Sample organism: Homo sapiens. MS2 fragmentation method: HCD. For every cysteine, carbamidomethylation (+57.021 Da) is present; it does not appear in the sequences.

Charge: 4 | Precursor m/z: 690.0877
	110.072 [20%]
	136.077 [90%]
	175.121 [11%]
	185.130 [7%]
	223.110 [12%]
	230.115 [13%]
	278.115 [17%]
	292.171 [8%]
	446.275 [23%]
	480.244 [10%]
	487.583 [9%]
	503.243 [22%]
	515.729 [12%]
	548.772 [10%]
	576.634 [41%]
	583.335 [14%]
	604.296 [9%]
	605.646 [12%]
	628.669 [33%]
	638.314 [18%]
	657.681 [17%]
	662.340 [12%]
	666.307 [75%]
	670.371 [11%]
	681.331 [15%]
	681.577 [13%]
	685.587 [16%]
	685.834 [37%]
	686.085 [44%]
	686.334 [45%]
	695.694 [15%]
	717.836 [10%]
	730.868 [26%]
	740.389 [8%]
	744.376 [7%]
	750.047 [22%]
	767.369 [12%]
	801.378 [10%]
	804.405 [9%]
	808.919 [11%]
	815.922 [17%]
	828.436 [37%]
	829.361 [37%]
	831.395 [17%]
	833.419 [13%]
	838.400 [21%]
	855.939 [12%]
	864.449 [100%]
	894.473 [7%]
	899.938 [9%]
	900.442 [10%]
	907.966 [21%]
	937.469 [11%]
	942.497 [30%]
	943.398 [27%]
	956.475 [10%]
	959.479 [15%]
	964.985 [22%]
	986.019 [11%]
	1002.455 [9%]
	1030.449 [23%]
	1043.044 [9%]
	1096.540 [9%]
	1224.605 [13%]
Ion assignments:
175.121: y1
446.275: y4
583.335: y5
292.171: y5++
670.371: y6
828.436: y8
959.479: y9
480.244: y9++
1096.540: y10
548.772: y10++
1224.605: y11
662.340: y12++
730.868: y13++
487.583: y13+++
815.922: y15++
864.449: y16++
576.634: y16+++
907.966: y17++
605.646: y17+++
964.985: y18++
503.243: b5
666.307: b6
1030.449: b9
515.729: b9++
717.836: b13++
767.369: b14++
831.395: b15++
899.938: b16++
604.296: y11-NH3++
855.939: y16-NH3++
956.475: y18-NH3++
638.314: a6
1002.455: a9
685.587: prec-H2O++++
685.834: prec-NH3++++
278.115: int. YN
110.072: immonium H
136.077: immonium Y
686.085: prec-NH3++++ isotope
686.334: prec-NH3++++ 2nd isotope
900.442: b16++ isotope
First choice: RAGMSYYNSPGLHVQHMGTSHGITR, 99%
Mods: none; Calculated mass: 2756.3024 Da; Precursor mass error: +7.0 ppm; Explained intensity: 72%; Protein's organism: Homo sapiens; Observed mass: 2756.322 Da